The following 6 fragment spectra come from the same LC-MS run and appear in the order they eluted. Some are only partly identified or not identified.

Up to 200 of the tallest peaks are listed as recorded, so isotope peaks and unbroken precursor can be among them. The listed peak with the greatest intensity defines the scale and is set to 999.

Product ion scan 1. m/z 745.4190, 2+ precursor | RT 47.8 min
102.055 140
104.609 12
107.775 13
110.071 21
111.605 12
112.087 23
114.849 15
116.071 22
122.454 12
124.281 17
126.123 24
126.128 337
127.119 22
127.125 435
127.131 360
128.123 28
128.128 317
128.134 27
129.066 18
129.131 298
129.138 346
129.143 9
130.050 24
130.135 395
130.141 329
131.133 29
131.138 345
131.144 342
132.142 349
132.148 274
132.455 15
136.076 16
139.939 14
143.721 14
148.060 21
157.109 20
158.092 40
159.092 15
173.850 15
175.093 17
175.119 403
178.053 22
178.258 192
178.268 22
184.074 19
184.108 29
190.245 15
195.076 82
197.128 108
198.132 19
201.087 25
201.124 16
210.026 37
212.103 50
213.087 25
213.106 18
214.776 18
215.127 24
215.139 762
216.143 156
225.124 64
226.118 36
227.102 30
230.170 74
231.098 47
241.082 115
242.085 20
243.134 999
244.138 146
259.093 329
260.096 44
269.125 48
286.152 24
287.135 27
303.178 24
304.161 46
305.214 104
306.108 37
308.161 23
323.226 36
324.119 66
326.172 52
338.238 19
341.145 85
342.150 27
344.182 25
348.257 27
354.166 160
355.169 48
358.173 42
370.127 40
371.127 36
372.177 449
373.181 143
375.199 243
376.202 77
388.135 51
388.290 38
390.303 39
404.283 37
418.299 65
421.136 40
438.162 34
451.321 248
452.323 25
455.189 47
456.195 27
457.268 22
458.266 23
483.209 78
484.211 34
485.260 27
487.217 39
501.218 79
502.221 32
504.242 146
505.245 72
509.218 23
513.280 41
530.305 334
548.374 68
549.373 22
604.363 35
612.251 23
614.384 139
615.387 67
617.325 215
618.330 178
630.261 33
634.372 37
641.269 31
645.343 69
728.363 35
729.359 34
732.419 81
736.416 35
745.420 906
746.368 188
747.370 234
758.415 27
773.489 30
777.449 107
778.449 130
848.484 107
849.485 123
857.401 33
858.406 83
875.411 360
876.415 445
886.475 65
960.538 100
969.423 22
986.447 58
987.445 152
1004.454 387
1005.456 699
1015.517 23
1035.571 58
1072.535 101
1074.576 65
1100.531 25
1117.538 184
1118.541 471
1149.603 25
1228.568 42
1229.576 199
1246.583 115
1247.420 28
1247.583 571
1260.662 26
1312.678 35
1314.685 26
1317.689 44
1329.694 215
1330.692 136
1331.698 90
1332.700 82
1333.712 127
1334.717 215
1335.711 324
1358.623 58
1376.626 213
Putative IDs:
1. [+304.2071]-LGEQIDNLQR (0.85)
2. anything else (0.15)
Fragment matches: 102.055 = E immonium, 112.087 = R-17 immonium, 126.123 = tag reporter, 126.128 = tag reporter, 127.119 = tag reporter, 127.125 = tag reporter, 127.131 = tag reporter, 128.123 = tag reporter, 128.128 = tag reporter, 128.134 = tag reporter, 129.131 = tag reporter, 129.138 = tag reporter, 129.143 = tag reporter, 130.135 = tag reporter, 130.141 = tag reporter, 131.133 = tag reporter, 131.138 = tag reporter, 131.144 = tag reporter, 132.142 = tag reporter, 132.148 = tag reporter, 157.109 = y1-18, 158.092 = y1-17, 175.119 = y1, 286.152 = y2-17, 303.178 = y2, 305.214 = tag ion, 390.303 = a1, 418.299 = b1, 513.280 = y4-17, 530.305 = y4, 604.363 = b3, 732.419 = b4, 736.416 = prec-18^2+, 745.420 = prec^2+, 758.415 = y6, 886.475 = y7, 960.538 = b6, 1015.517 = y8, 1072.535 = y9, 1074.576 = b7

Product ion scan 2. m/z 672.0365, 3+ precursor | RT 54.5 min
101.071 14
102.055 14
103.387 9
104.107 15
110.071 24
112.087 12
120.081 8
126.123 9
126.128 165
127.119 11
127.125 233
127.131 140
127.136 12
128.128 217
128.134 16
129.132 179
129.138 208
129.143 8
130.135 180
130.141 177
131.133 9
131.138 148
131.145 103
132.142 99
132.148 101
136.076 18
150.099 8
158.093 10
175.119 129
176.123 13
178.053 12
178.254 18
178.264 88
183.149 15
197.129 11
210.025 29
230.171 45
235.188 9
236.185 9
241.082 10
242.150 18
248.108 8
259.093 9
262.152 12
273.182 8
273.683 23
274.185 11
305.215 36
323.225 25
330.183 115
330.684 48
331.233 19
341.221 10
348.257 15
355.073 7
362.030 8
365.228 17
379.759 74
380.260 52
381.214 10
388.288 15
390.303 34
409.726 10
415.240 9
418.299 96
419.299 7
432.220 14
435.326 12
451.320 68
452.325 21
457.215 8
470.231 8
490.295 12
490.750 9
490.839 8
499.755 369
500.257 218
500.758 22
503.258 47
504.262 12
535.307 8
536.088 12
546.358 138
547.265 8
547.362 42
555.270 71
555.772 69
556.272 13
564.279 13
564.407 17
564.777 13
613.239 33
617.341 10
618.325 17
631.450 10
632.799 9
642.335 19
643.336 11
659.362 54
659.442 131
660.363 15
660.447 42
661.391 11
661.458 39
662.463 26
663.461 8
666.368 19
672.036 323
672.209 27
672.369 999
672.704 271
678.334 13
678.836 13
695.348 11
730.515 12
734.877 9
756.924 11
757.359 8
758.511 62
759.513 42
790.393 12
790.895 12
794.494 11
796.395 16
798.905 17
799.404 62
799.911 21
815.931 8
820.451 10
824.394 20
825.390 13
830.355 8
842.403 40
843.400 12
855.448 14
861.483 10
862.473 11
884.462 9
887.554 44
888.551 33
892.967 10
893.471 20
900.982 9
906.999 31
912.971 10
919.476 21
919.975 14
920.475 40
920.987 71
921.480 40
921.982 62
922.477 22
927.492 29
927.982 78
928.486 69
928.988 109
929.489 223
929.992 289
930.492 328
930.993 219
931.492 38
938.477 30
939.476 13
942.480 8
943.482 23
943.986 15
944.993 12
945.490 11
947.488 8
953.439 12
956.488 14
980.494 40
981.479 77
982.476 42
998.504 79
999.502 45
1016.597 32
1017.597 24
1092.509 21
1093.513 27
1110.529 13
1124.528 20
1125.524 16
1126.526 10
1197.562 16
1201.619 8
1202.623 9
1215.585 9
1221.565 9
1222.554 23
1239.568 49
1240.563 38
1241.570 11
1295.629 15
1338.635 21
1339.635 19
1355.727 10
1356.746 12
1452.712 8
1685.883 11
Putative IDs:
1. [+304.2071]-IQLVEEELD[-18.0106]RAQER (0.60)
2. [+304.2071]-IQLVEEE[-18.0106]LDRAQER (0.30)
Too few site-determining ions to place the modification firmly.
Fragment matches for the leading candidate: 101.071 = Q immonium, 102.055 = E immonium, 112.087 = R-17 immonium, 126.123 = tag reporter, 126.128 = tag reporter, 127.119 = tag reporter, 127.125 = tag reporter, 127.131 = tag reporter, 127.136 = tag reporter, 128.128 = tag reporter, 128.134 = tag reporter, 129.132 = tag reporter, 129.138 = tag reporter, 129.143 = tag reporter, 130.135 = tag reporter, 130.141 = tag reporter, 131.133 = tag reporter, 131.138 = tag reporter, 131.145 = tag reporter, 132.142 = tag reporter, 132.148 = tag reporter, 158.093 = y1-17, 175.119 = y1, 176.123 = y1 M+1, 241.082 = int EE-18, 242.150 = int QL, 259.093 = int EE, 305.215 = tag ion, 330.183 = y5^2+, 330.684 = y5^2+ M+1, 341.221 = int QLV, 390.303 = a1, 418.299 = b1, 419.299 = b1 M+1, 432.220 = y3, 490.750 = y8-18^2+, 499.755 = y8^2+, 500.257 = y8^2+ M+1, 500.758 = y8^2+ M+2, 503.258 = y4, 504.262 = y4 M+1, 546.358 = b2, 547.362 = b2 M+1, 555.270 = y9-18^2+, 555.772 = y9-18^2+ M+1, 556.272 = y9-18^2+ M+2, 564.279 = y9^2+, 564.777 = y9^2+ M+1, 631.450 = a3, 642.335 = y5-17, 643.336 = y5-17 M+1, 659.362 = y5, 659.442 = b3, 660.363 = y5 M+1, 660.447 = b3 M+1, 672.036 = prec^3+, 678.334 = y11^2+, 678.836 = y11^2+ M+1, 730.515 = a4, 734.877 = y12^2+, 758.511 = b4, 759.513 = b4 M+1, 790.393 = y13-17^2+, 790.895 = y13-17^2+ M+1, 798.905 = y13^2+, 887.554 = b5, 888.551 = b5 M+1, 980.494 = y8-18, 981.479 = y8-17, 982.476 = y8-17 M+1, 998.504 = y8, 999.502 = y8 M+1, 1016.597 = b6, 1017.597 = b6 M+1, 1110.529 = y9-17, 1239.568 = y10-17, 1240.563 = y10-17 M+1, 1241.570 = y10-17 M+2, 1338.635 = y11-17, 1339.635 = y11-17 M+1, 1355.727 = b9

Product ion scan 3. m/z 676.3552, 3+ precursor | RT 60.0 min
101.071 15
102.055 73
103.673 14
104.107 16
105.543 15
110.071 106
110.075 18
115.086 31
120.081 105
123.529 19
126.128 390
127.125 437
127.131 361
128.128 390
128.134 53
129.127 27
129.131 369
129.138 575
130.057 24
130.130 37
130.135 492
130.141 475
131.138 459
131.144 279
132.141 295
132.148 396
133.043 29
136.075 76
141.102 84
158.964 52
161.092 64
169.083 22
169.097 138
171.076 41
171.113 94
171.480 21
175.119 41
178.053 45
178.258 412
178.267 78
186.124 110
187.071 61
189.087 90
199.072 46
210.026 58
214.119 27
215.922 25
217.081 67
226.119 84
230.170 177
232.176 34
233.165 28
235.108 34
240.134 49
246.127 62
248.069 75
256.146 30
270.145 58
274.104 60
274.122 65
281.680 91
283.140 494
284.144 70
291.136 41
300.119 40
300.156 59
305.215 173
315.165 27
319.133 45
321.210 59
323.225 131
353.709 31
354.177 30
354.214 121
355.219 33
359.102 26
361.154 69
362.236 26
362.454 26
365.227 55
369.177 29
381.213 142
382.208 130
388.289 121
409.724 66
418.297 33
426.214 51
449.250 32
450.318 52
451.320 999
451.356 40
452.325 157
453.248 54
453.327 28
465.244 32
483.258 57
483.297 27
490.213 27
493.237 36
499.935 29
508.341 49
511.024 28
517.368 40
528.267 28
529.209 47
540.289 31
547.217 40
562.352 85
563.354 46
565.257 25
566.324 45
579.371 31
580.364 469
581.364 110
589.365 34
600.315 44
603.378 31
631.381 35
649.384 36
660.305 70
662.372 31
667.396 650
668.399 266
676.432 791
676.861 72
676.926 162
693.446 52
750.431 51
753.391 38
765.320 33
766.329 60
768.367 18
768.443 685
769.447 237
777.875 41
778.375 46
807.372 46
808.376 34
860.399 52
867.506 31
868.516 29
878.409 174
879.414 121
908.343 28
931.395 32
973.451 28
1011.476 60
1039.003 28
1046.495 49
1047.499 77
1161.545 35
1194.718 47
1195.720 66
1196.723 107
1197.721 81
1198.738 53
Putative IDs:
1. LGESC[+57.0215]IFAPANVTSEK[+304.2071] (0.99)
Fragment matches: 102.055 = E immonium, 120.081 = F immonium, 126.128 = tag reporter, 127.125 = tag reporter, 127.131 = tag reporter, 128.128 = tag reporter, 128.134 = tag reporter, 129.127 = tag reporter, 129.131 = tag reporter, 129.138 = tag reporter, 130.130 = tag reporter, 130.135 = tag reporter, 130.141 = tag reporter, 131.138 = tag reporter, 131.144 = tag reporter, 132.141 = tag reporter, 132.148 = tag reporter, 133.043 = C(cam) immonium, 141.102 = int AP-28, 161.092 = int TS-28, 169.097 = int AP, 171.076 = int TS-18, 171.113 = b2, 186.124 = int NV-28, 187.071 = int GE, 189.087 = int TS, 199.072 = int ES-18, 214.119 = int NV, 217.081 = int ES, 240.134 = int APA, 246.127 = int C[+57.0215]I-28, 248.069 = int SC[+57.0215], 274.104 = int GES, 274.122 = int C[+57.0215]I, 281.680 = y2-18^2+, 283.140 = int PAN, 284.144 = int PAN M+1, 300.156 = b3, 305.215 = tag ion, 315.165 = int NVT, 354.177 = int APAN, 361.154 = int SC[+57.0215]I, 369.177 = b4-18, 382.208 = int PANV, 451.320 = y1, 452.325 = y1 M+1, 453.327 = y1 M+2, 483.258 = int PANVT, 529.209 = b5-18, 547.217 = b5, 562.352 = y2-18, 563.354 = y2-18 M+1, 566.324 = y8-18^2+, 580.364 = y2, 581.364 = y2 M+1, 649.384 = y3-18, 660.305 = b6, 667.396 = y3, 668.399 = y3 M+1, 750.431 = y4-18, 768.443 = y4, 769.447 = y4 M+1, 807.372 = b7, 808.376 = b7 M+1, 860.399 = b8-18, 867.506 = y5, 868.516 = y5 M+1, 878.409 = b8, 879.414 = b8 M+1, 1046.495 = b10

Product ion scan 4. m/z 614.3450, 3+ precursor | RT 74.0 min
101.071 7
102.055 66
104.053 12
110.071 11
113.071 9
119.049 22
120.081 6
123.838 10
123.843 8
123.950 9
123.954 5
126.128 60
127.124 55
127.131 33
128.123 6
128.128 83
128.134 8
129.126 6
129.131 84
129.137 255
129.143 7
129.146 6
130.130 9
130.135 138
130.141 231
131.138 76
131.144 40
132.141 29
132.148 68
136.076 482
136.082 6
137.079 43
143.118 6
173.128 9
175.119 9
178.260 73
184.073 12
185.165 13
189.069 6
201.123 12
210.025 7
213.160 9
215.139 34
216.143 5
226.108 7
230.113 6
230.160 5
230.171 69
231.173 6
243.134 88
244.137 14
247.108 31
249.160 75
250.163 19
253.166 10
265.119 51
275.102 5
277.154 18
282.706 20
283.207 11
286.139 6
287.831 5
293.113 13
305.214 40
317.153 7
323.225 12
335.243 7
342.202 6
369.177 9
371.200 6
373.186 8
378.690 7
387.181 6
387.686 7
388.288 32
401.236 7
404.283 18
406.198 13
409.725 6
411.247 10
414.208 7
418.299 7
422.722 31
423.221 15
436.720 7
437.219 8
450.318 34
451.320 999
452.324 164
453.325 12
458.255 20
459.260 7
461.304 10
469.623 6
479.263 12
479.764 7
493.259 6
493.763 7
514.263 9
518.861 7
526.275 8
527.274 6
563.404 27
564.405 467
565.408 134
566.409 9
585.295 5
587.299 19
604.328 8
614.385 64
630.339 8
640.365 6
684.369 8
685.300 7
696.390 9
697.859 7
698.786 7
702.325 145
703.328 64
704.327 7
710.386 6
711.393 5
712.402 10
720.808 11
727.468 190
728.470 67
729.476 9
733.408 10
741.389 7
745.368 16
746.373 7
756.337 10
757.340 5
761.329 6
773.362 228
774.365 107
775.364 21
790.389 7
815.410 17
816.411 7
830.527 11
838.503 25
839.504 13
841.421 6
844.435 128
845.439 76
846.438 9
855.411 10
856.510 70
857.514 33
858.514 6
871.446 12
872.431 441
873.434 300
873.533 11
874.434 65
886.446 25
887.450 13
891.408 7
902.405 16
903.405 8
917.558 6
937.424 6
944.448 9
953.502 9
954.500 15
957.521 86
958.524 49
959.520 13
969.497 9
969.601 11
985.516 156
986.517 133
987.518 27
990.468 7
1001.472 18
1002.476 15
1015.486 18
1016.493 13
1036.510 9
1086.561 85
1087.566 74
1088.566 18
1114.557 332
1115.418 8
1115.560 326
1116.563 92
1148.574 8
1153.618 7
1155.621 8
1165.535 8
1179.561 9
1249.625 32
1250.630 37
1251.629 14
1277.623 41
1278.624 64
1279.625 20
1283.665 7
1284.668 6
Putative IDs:
1. GMLREDAVLEYLK[+304.2071] (0.99)
Fragment matches: 102.055 = E immonium, 104.053 = M immonium, 126.128 = tag reporter, 127.124 = tag reporter, 127.131 = tag reporter, 128.123 = tag reporter, 128.128 = tag reporter, 128.134 = tag reporter, 129.126 = tag reporter, 129.131 = tag reporter, 129.137 = tag reporter, 129.143 = tag reporter, 129.146 = tag reporter, 130.130 = tag reporter, 130.135 = tag reporter, 130.141 = tag reporter, 131.138 = tag reporter, 131.144 = tag reporter, 132.141 = tag reporter, 132.148 = tag reporter, 136.076 = Y immonium, 137.079 = Y immonium M+1, 185.165 = int VL-28, 189.069 = b2, 213.160 = int VL, 215.139 = int LE-28, 216.143 = int LE-28 M+1, 243.134 = int LE, 244.137 = int LE M+1, 249.160 = int YL-28, 250.163 = int YL-28 M+1, 265.119 = int EY-28, 275.102 = int EY-18, 277.154 = int YL, 282.706 = y2^2+, 283.207 = y2^2+ M+1, 286.139 = int DAV, 293.113 = int EY, 305.214 = tag ion, 342.202 = int VLE, 387.181 = b7^2+, 401.236 = int MLR, 406.198 = int LEY, 436.720 = b8^2+, 451.320 = y1, 452.324 = y1 M+1, 453.325 = y1 M+2, 458.255 = b4, 459.260 = b4 M+1, 493.259 = b9^2+, 493.763 = b9^2+ M+1, 514.263 = int LRED, 564.405 = y2, 565.408 = y2 M+1, 566.409 = y2 M+2, 587.299 = b5, 685.300 = b6-17, 702.325 = b6, 703.328 = b6 M+1, 704.327 = b6 M+2, 727.468 = y3, 728.470 = y3 M+1, 729.476 = y3 M+2, 745.368 = a7, 746.373 = a7 M+1, 756.337 = b7-17, 757.340 = b7-17 M+1, 773.362 = b7, 774.365 = b7 M+1, 775.364 = b7 M+2, 838.503 = y4-18, 839.504 = y4-18 M+1, 844.435 = a8, 845.439 = a8 M+1, 846.438 = a8 M+2, 855.411 = b8-17, 856.510 = y4, 857.514 = y4 M+1, 858.514 = y4 M+2, 872.431 = b8, 873.434 = b8 M+1, 874.434 = b8 M+2, 957.521 = a9, 958.524 = a9 M+1, 959.520 = a9 M+2, 969.601 = y5, 985.516 = b9, 986.517 = b9 M+1, 987.518 = b9 M+2, 1086.561 = a10, 1087.566 = a10 M+1, 1088.566 = a10 M+2, 1114.557 = b10, 1115.560 = b10 M+1, 1116.563 = b10 M+2, 1249.625 = a11, 1250.630 = a11 M+1, 1251.629 = a11 M+2, 1277.623 = b11, 1278.624 = b11 M+1, 1279.625 = b11 M+2

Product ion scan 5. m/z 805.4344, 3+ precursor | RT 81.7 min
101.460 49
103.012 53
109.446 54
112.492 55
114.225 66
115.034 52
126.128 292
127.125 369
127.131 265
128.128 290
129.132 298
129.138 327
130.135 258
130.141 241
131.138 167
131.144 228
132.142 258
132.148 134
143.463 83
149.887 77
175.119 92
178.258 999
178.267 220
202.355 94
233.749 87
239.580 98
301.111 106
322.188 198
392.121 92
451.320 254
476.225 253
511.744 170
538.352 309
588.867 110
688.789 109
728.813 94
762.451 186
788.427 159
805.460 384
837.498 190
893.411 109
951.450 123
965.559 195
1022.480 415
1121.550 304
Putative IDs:
1. [+304.2071]-Q[+0.9840]AEMEGAVQSIQGELSK[+304.2071] (0.80)
2. anything else (0.20)
Fragment matches: 126.128 = tag reporter, 127.125 = tag reporter, 127.131 = tag reporter, 128.128 = tag reporter, 129.132 = tag reporter, 129.138 = tag reporter, 130.135 = tag reporter, 130.141 = tag reporter, 131.138 = tag reporter, 131.144 = tag reporter, 132.142 = tag reporter, 132.148 = tag reporter, 451.320 = y1, 538.352 = y2, 837.498 = y5, 951.450 = b6, 965.559 = y6, 1022.480 = b7, 1121.550 = b8

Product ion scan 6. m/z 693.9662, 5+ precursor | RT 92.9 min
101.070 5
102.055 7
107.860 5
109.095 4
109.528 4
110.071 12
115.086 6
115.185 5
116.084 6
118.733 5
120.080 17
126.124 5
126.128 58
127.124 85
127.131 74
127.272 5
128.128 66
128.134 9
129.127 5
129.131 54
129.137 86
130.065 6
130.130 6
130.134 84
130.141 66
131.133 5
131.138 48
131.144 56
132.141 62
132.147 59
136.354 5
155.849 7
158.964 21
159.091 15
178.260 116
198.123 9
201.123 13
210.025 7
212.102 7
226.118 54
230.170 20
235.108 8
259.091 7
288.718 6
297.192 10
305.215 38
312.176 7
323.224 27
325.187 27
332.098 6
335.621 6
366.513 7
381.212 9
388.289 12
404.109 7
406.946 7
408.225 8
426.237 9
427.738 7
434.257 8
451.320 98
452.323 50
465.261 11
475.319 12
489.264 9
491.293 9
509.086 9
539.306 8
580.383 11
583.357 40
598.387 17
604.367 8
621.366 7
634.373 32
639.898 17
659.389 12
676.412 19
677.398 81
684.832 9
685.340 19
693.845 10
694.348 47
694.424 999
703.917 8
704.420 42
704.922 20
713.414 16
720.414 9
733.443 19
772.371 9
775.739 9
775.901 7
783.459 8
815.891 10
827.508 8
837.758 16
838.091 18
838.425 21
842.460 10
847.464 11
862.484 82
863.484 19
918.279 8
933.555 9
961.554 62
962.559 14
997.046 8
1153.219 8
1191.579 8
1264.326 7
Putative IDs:
1. [+304.2071]-AVEEK[+304.2071]IEWLESHQDADIEDFK[+304.2071], carrying a sodium ion in place of a proton (+21.982 Da) at an undetermined site (0.90)
Fragment matches: 101.070 = Q immonium, 102.055 = E immonium, 110.071 = H immonium, 120.080 = F immonium, 126.124 = tag reporter, 126.128 = tag reporter, 127.124 = tag reporter, 127.131 = tag reporter, 128.128 = tag reporter, 128.134 = tag reporter, 129.127 = tag reporter, 129.131 = tag reporter, 129.137 = tag reporter, 130.130 = tag reporter, 130.134 = tag reporter, 130.141 = tag reporter, 131.133 = tag reporter, 131.138 = tag reporter, 131.144 = tag reporter, 132.141 = tag reporter, 132.147 = tag reporter, 159.091 = W immonium, 305.215 = tag ion, 451.320 = y1, 452.323 = y1 M+1, 475.319 = b2, 583.357 = b5^2+, 598.387 = y2, 604.367 = b3, 639.898 = b6^2+, 704.420 = b7^2+, 704.922 = b7^2+ M+1, 713.414 = y3, 772.371 = y10^2+, 775.739 = b14^3+, 815.891 = y11^2+, 837.758 = b16^3+, 838.091 = b16^3+ M+1, 838.425 = b16^3+ M+2, 842.460 = y4

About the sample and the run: The sample was sourced from Mus musculus. The sample: material: heart. The protease here was trypsin. Instrument: Orbitrap Fusion Lumos; fragmentation: HCD.